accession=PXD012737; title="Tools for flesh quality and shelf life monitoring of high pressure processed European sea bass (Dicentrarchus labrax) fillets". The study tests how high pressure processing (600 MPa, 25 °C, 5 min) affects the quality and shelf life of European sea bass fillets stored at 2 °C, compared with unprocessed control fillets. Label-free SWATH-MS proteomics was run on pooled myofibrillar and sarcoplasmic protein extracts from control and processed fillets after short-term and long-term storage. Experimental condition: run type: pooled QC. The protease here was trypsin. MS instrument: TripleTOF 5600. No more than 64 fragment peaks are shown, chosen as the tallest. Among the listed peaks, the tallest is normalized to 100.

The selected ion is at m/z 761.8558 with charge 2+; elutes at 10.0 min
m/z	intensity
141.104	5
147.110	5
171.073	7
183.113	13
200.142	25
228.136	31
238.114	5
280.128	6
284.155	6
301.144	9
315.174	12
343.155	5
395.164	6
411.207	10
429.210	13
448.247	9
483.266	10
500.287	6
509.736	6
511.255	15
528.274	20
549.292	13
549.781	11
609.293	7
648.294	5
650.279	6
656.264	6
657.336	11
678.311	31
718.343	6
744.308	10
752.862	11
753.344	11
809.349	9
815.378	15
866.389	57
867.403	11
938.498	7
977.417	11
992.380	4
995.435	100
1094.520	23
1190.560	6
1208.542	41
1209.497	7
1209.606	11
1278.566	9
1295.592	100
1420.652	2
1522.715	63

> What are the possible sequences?
NLSNVEGMETDSVK
Confidence in the match: secure, 99%

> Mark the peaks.
1295.59 y12, 995.44 y9, 1522.72 prec, 866.39 y8, 1208.54 y11, 228.14 b2, 200.14 a2, 1094.52 y10, 528.27 b5, 511.26 b5-NH3, 549.29 y5, 429.21 b4, 753.34 prec-NH3²⁺, 752.86 prec-H2O²⁺, 977.42 y9-H2O, 448.25 y4, 1278.57 y12-NH3, 500.29 a5, 147.11 y1, 648.29 y12²⁺

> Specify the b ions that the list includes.
b2, b4 and b5.